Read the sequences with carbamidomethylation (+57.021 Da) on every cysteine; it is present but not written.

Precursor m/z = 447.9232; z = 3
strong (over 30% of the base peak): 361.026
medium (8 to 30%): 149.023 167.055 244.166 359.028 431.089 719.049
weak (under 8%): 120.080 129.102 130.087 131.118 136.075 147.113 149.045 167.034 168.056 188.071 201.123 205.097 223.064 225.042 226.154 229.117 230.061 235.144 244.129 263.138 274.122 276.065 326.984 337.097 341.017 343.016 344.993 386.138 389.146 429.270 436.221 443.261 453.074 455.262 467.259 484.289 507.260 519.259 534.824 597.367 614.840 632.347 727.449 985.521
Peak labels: y2 (244.166), b3 (389.146), y1-H2O (129.102), y1 (147.113), b8 (985.521), y2-H2O (226.154), y1-NH3 (130.087), y10++ (614.840), y6 (727.449), y9++ (534.824), b2 (274.122)
Peptide candidates:
#1 ICDLIQNKIPK (prob. 0.90)
Modified residues: only the fixed ones; Theoretical neutral mass: 1340.7486 Da; Intensity explained: 12%; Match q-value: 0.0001; Protein match: YOP1-like protein, putative (PF3D7_1358700, Q8IDB8); Residues: 114-124; Species: Plasmodium falciparum; Order not fixed by the main ion series: Q6-K8

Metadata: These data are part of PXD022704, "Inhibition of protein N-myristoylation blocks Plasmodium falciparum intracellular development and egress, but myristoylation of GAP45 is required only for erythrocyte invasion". The sample material stems from Plasmodium falciparum 3D7. Sample details: strain: 3D7; material: schizont-stage parasites (saponin-lysed infected erythrocytes); treatment: vehicle (DMSO); time: 11 hours labelling, 34 to 45 hours post-invasion; medium: RPMI 1640 with Albumax II; extract: YnMyr-labelled proteins, neutravidin enriched. Digestion was done with trypsin. Spectra were acquired on Q Exactive.